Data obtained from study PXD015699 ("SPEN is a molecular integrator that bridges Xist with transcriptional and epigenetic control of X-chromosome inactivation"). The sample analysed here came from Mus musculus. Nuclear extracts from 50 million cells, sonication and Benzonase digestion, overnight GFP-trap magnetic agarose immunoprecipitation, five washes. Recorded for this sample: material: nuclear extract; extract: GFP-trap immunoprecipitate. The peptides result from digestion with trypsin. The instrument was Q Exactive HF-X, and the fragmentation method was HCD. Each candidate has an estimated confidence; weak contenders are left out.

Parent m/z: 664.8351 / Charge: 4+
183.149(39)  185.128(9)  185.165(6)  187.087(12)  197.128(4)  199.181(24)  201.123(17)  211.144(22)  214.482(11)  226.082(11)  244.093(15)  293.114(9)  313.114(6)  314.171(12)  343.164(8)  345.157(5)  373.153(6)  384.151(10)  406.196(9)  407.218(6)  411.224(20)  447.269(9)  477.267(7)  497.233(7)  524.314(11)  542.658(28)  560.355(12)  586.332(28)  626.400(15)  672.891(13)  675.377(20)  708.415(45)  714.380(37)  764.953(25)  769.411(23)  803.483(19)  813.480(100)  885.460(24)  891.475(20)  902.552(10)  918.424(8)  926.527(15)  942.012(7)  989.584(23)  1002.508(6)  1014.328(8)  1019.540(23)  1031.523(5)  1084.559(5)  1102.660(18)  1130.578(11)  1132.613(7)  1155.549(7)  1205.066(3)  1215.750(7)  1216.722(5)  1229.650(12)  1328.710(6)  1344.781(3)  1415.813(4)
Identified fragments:
447.27  y4+
560.36  y5+
675.38  y6+
803.48  y7+
902.55  y8+
989.58  y9+
1102.66  y10+
1215.75  y11+
1344.78  y12+
672.89  y12++
1415.81  y13+
708.42  y13++
764.95  y14++
813.48  y15++
542.66  y15+++
1019.54  y18-H2O++
1084.56  y19-NH3++
226.08  b2-NH3+
1014.33  b8-NH3+
183.15  int. PL-CO
185.13  int. LA
201.12  int. LS
211.14  int. PL
244.09  int. QD
314.17  int. LAE
411.22  int. PLAE
Interpretation: NQDNEDEWPLAEILSVKDISGRK - confident
Modified residues: none
Monoisotopic mass: 2655.3140 Da
Precursor error: -1.0 ppm
Bond coverage: 12 of 22
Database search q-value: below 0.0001
Protein: Histone acetyltransferase KAT5 (Kat5, Q8CHK4)
Residues: 19-41
Organism: Mus musculus
Observed mass: 2655.311 Da
Stretches of unproven order: N1-W8, S20-K23